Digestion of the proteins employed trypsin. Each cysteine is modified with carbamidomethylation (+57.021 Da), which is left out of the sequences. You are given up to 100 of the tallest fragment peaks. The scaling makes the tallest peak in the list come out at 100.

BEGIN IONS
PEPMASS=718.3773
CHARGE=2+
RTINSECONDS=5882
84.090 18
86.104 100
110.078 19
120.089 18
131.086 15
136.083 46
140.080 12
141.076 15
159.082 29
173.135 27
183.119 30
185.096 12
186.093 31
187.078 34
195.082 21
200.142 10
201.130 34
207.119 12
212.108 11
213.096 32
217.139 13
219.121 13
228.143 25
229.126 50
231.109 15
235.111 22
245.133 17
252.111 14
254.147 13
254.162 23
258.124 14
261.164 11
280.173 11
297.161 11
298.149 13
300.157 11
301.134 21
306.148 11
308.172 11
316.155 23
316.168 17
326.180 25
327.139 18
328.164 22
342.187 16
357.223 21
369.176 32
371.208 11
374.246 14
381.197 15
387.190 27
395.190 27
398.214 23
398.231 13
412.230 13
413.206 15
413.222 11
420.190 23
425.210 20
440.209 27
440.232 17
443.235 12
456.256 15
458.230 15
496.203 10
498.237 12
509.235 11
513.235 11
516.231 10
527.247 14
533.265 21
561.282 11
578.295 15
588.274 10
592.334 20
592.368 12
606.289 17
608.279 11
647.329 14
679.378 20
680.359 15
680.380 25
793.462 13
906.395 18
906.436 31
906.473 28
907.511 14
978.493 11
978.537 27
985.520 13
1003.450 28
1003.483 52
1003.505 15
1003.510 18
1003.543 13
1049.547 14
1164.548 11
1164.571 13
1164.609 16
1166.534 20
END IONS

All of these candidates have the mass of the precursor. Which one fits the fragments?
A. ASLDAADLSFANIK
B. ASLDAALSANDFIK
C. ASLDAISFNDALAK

The answer is A. Matches (b and y ions) = 10 for A, 7 for B and 6 for C.

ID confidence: 99%
Fragment matches: a2+ 131.086 | b2+ 159.082 | b3-H2O+ 254.147 | y3-NH3+ 357.223 | b4-H2O+ 369.176 | y3+ 374.246 | b4+ 387.190 | b5-H2O+ 440.209 | b5+ 458.230 | y5+ 592.334 | y6+ 679.378 | y8+ 907.511 | y9+ 978.537 | y10+ 1049.547 | y11+ 1164.571